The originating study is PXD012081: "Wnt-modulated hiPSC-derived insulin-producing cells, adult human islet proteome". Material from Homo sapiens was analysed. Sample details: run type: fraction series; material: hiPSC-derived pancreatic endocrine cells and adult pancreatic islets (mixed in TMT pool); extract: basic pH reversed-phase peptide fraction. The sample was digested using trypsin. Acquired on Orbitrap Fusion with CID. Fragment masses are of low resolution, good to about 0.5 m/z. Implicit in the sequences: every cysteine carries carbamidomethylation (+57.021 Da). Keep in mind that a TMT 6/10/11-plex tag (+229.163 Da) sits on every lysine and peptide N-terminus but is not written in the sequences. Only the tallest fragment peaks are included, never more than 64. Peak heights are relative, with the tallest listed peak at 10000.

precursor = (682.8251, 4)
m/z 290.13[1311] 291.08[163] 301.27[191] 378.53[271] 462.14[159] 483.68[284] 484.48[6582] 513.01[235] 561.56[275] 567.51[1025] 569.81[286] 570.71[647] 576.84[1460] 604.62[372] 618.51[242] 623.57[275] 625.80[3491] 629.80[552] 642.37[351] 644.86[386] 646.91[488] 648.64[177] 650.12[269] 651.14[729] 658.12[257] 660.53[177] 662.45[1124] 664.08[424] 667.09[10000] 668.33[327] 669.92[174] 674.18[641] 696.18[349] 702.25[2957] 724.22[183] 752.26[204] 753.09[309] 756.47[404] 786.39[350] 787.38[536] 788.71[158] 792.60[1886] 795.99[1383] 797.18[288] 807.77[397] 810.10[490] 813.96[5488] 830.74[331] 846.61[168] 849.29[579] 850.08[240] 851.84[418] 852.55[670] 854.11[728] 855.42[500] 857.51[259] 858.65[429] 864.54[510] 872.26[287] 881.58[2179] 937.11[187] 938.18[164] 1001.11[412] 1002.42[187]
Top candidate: APKPDGPGGGPGGSHM(+15.99)GGN(+0.98)YGDDR
Assignment confidence: probable
Alternative assignments: none close
Mods: oxidation on M16 and deamidation on N19 | Chemical formula: C108[13C]8H176N32[15N]2O40S | Calculated monoisotopic mass: 2727.2713 Da | Mass error: +0.0 ppm | Intensity explained: 46% | Backbone bonds with an ion: 7 of 23 | Measured neutral mass: 2727.271 Da | Stretches of unproven order: A1-P4, G6-S14, G17-N19, Y20-D22, D23-R24
Matched peaks: 290.13 y(2), 881.58 y(19)(2+), 852.55 b(4), 484.48 b(5)(2+), 795.99 b(14)(2+), 864.54 b(15)(2+), 576.84 b(15)(3+), 625.80 b(16)(3+), 702.25 b(19)(3+), 813.96 b(22)(3+)